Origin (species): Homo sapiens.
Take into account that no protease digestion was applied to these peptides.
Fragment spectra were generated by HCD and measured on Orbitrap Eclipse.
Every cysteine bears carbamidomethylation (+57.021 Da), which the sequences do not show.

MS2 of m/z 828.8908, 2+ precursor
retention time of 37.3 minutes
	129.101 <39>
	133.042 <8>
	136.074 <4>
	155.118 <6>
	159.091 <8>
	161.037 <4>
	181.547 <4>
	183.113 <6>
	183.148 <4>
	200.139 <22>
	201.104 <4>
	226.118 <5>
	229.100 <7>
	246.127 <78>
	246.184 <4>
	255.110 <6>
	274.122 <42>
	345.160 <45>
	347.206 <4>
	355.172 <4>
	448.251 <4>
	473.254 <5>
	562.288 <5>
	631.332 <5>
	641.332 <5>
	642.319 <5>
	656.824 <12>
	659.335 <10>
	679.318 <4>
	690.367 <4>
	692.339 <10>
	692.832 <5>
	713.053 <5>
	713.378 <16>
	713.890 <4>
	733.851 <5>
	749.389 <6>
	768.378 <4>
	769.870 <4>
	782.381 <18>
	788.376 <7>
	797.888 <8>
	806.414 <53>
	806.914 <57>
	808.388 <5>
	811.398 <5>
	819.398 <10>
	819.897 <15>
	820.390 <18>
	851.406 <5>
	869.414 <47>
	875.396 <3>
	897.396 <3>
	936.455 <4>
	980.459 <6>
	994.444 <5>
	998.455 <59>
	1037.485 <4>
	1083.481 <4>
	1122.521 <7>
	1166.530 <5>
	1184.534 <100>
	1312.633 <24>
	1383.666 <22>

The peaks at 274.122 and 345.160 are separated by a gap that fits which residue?
Taking the difference yields 71.038, in agreement with alanine (A), residue mass 71.037.

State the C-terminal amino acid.
Threonine, symbol T.

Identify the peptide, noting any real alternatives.
CLAKWESGYNTRAT [near certain, 99%]

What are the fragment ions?
a1 = 133.042, imm. Y = 136.074, imm. W = 159.091, internal AK = 200.139, a2 = 246.127, b2 = 274.122, b3 = 345.160, y3 = 347.206, y4 = 448.251, b4 = 473.254, y5 = 562.288, b5-H2O = 641.332, y11²⁺ = 656.824, b5 = 659.335, y12²⁺ = 692.339, b12²⁺ = 733.851, y7 = 782.381, b6 = 788.376, parent-H2O²⁺ = 819.897, parent-NH3²⁺ = 820.390, y8-H2O = 851.406, y8 = 869.414, b7 = 875.396, y9-H2O = 980.459, y9 = 998.455, y10-H2O = 1166.530, y10 = 1184.534, y11 = 1312.633, y12 = 1383.666

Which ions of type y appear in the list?
y3, y4, y5, y7, y8, y9, y10, y11 and y12.

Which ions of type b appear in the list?
b2, b3, b4, b5, b6, b7 and b12.